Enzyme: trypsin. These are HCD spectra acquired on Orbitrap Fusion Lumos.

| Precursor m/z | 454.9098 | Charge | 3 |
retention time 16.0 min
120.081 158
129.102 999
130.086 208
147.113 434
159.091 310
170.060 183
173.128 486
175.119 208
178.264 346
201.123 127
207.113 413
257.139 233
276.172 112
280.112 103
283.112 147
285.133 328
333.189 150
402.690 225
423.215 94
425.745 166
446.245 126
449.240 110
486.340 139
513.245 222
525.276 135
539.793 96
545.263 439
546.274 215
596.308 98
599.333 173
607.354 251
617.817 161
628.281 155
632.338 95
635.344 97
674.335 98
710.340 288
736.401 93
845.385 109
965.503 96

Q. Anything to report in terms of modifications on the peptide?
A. No, nothing to report.

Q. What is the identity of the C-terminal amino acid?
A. Lysine, written K.

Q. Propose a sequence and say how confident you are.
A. HFLDDKGQFKK, near certain, 99%

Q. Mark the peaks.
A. 147.113 = y1 +K | 607.354 = y5 | 425.745 = y7++ +DK | 965.503 = y8 +D | 539.793 = y9++ +L | 285.133 = b2 +HF | 513.245 = b4 +LD | 628.281 = b5 +D | 129.102 = y1-H2O | 130.086 = y1-NH3 | 257.139 = a2 | 449.240 = prec-NH3+++ | 120.081 = immonium F

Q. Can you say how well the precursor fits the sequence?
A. The calculated value is m/z 454.9103, and the resulting error is -1.2 ppm.

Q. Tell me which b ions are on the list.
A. b2, b4 and b5.